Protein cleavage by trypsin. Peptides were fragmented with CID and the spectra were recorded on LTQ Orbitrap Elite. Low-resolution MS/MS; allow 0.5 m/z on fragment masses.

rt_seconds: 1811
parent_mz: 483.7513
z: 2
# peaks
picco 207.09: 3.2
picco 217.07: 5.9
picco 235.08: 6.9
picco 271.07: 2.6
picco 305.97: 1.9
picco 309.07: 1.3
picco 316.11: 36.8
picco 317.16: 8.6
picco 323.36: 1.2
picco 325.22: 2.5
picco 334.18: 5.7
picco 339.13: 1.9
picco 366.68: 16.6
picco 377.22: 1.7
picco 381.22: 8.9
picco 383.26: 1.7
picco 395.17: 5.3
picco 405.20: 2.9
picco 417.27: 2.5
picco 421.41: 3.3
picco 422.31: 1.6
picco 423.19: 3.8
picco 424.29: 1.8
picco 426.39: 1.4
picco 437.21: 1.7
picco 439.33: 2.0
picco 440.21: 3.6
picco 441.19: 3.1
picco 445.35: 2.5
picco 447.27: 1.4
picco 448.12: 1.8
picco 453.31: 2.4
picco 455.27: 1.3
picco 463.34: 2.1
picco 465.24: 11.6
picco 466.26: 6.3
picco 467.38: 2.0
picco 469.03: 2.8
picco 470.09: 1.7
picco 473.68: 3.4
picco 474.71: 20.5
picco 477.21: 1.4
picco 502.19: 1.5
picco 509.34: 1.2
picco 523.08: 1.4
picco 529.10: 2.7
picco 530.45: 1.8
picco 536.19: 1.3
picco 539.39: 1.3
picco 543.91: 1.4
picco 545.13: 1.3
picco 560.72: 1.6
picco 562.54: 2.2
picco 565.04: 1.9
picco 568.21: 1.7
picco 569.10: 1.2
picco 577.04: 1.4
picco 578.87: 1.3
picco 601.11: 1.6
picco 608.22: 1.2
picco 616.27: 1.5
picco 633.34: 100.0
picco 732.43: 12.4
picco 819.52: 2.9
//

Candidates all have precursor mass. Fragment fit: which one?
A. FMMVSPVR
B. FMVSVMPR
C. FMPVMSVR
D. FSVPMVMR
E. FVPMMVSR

Select D (FSVPMVMR). Tally of matched b and y ions: 2 for A, 3 for B, 1 for C, 11 for D and 1 for E.

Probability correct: 0.99
Assigned peaks:
mz,ion
207.09,a2
217.07,b2-H2O
235.08,b2
316.11,b3-H2O
334.18,b3
366.68,y6²⁺
405.20,y3
474.71,prec-H2O²⁺
633.34,y5
732.43,y6
819.52,y7